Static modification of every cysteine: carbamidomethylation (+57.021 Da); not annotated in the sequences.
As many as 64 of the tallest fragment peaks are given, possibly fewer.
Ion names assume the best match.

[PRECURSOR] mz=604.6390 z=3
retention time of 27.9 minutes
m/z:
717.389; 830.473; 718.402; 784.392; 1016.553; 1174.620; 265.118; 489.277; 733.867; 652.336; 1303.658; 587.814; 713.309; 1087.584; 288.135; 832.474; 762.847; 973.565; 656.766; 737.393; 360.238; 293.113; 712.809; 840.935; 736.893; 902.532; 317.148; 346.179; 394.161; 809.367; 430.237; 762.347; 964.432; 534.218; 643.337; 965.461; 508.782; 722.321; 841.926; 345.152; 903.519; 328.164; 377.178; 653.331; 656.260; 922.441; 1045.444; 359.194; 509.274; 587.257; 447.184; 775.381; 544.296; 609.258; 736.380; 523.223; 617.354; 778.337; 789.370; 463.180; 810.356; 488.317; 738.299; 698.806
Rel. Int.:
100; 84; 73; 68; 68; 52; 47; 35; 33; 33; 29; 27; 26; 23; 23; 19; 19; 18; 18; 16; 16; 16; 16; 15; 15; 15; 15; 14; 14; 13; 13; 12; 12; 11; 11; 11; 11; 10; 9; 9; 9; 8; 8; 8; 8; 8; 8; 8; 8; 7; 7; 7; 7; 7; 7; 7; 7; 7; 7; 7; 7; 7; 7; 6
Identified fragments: 265.118: int TY | 293.113: int YE | 328.164: b3-H2O+ | 346.179: b3+ | 359.194: y6++ | 360.238: y3+ | 394.161: int TYE | 489.277: y4+ | 508.782: y8++ | 544.296: y9++ | 587.814: y10++ | 643.337: y11-H2O++ | 652.336: y11++ | 717.389: y6+ | 733.867: y12++ | 775.381: y13-H2O++ | 778.337: b7-H2O+ | 784.392: y13++ | 830.473: y7+ | 840.935: y14++ | 964.432: b8-H2O+ | 1016.553: y8+ | 1087.584: y9+ | 1174.620: y10+ | 1303.658: y11+
Suggested sequence: MLTYESAWLLDEGKR - confident
Mods: none
Molecular formula: C81H126N20O25S
Theoretical neutral mass: 1810.8924 Da
Precursor mass error: +1.5 ppm
Cleavages seen: 11 of 14
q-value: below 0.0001
Residues whose order the peaks leave open: L10-D11, G13-R15

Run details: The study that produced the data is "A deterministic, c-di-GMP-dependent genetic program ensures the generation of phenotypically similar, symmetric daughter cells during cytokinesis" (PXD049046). The specimen is from Myxococcus xanthus. The sample: material: cells; treatment: biotin 100 µM and cephalexin 35 µg/ml; time: 4 h; medium: 1% CTT liquid medium; extract: streptavidin enrichment of biotinylated proteins, on-bead tryptic digest. The proteins were cleaved with trypsin. Instrument: Orbitrap Exploris 480 (fragmentation by HCD).